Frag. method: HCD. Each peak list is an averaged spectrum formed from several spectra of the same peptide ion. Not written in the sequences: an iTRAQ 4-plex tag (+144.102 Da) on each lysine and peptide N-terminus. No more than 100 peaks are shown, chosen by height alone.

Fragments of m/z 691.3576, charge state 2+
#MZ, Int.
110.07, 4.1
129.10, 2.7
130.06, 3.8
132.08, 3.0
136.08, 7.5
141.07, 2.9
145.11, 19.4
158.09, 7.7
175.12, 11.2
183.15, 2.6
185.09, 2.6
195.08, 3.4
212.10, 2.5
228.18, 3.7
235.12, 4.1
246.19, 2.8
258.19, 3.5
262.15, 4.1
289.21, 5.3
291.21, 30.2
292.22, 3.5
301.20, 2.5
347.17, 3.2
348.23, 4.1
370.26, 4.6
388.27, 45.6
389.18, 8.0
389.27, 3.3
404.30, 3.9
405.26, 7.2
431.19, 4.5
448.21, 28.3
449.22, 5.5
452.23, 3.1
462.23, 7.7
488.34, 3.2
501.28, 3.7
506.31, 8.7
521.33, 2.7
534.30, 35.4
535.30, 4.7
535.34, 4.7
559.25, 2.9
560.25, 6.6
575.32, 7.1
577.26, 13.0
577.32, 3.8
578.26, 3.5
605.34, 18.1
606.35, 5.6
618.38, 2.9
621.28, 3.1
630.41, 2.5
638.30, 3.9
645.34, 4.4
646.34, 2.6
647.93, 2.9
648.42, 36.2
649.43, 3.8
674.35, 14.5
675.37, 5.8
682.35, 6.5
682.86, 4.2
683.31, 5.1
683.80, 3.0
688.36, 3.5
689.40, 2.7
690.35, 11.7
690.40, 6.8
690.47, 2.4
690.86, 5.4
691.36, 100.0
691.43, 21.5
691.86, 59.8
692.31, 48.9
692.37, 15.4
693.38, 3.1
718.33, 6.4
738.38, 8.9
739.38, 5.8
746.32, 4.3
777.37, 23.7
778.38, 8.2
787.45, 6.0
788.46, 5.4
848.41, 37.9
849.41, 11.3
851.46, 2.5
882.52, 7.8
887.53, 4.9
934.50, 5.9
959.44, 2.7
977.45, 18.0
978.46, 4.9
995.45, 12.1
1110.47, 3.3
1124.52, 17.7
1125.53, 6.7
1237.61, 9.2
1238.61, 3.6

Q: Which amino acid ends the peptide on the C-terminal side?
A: Arginine, written R.

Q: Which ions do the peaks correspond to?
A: whole tag 145.11 | y1-NH3+ 158.09 | y1+ 175.12 | b1+ 258.19 | y3+ 347.17 | b2+ 405.26 | y4-NH3+ 431.19 | y4+ 448.21 | y4+ M+1 449.22 | a3+ 506.31 | b3+ 534.30 | b3+ M+1 535.30 | y5-H2O+ 559.25 | y5+ 577.26 | y5+ M+1 578.26 | b4+ 605.34 | b4+ M+1 606.35 | prec-H2O++ 682.35 | prec-H2O++ M+1 682.86 | prec++ 691.36 | prec++ M+1 691.86 | prec++ M+2 692.37 | y7+ 777.37 | y7+ M+1 778.38 | b6-H2O+ 787.45 | b6-H2O+ M+1 788.46 | y8+ 848.41 | y8+ M+1 849.41 | b7+ 934.50 | y9-H2O+ 959.44 | y9+ 977.45 | y9+ M+1 978.46 | y10+ 1124.52 | y10+ M+1 1125.53

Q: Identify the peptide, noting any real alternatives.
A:
1. LFEASIETGDR (0.99)

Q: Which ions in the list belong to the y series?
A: y1, y3, y4, y5, y7, y8, y9 and y10.